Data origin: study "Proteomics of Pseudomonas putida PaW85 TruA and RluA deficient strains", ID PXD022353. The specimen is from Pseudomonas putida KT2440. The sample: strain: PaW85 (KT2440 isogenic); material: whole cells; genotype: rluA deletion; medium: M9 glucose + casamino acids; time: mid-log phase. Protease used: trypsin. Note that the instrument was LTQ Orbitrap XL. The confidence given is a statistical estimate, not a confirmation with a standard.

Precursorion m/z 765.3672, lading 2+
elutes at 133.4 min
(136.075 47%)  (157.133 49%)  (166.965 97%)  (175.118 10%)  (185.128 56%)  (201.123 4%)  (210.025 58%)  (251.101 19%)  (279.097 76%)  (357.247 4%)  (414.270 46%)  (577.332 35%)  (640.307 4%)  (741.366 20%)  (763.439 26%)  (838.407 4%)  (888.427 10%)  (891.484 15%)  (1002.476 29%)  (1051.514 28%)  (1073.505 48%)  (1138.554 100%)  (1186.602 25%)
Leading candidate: YDISC[+57.0215]QSVYGPLK [99%]
Error: -2.2 ppm
Share of listed intensity explained: 49%
Bonds covered: 8 of 12
Protein match: Aldolase/synthase (PP_1791, Q88LY5)
Taxon: Pseudomonas putida
Observed mass: 1528.720 Da
Order not shown by the fragments: Y1-D2, S7-V8, P11-K13
Peak labels:
1138.554: y10
279.097: b2
136.075: imm Y
414.270: y4
577.332: y5
1051.514: y9
763.439: y7
251.101: a2
891.484: y8
201.123: internal IS
357.247: y3